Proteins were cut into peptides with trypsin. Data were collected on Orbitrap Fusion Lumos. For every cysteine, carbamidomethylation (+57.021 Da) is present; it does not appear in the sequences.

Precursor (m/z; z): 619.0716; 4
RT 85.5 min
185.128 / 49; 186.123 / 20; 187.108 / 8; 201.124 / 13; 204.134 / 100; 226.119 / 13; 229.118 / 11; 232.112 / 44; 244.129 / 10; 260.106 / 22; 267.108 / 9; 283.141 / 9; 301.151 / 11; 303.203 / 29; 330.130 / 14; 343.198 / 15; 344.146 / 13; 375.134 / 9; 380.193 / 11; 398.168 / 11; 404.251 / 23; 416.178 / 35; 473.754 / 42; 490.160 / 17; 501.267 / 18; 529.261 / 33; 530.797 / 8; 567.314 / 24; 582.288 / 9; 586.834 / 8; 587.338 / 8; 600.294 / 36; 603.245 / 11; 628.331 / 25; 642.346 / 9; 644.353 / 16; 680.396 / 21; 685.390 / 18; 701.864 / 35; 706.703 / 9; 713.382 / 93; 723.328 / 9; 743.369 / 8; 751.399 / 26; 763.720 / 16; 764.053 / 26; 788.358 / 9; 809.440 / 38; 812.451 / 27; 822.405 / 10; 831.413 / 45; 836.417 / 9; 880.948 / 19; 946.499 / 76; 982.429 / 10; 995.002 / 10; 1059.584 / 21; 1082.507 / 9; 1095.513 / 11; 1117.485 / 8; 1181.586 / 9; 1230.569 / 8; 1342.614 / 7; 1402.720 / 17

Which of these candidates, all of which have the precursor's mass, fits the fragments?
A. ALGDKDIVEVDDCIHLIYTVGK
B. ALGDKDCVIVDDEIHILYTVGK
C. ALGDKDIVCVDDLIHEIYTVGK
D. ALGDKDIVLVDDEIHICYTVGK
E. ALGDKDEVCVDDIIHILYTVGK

It is C, ALGDKDIVCVDDLIHEIYTVGK. Count of matched b and y ions: 13 for A, 15 for B, 23 for C, 12 for D and 9 for E.

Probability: 99%
Peak assignments: 185.128 b2; 186.123 y2-H2O; 187.108 y2-NH3; 201.124 internal-TV; 204.134 y2; 229.118 internal-DI; 232.112 internal-VC-CO; 244.129 internal-DK; 260.106 internal-VC; 267.108 internal-HE; 301.151 internal-GDK; 303.203 y3; 330.130 internal-VDD; 344.146 internal-DDL; 375.134 internal-CVD; 380.193 internal-IHE; 404.251 y4; 416.178 internal-GDKD; 473.754 y8 2+; 490.160 internal-CVDD; 501.267 y13 3+; 567.314 y5; 582.288 b6-H2O; 586.834 y10 2+; 587.338 y10 2+ iso1; 600.294 b6; 644.353 y11 2+; 680.396 y6; 685.390 a7; 701.864 y12 2+; 713.382 b7; 751.399 y13 2+; 763.720 y20 3+; 764.053 y20 3+ iso1; 809.440 y7; 812.451 b8; 822.405 y14-H2O 2+; 831.413 y14 2+; 880.948 y15 2+; 946.499 y8; 995.002 y17 2+; 1059.584 y9; 1402.720 y12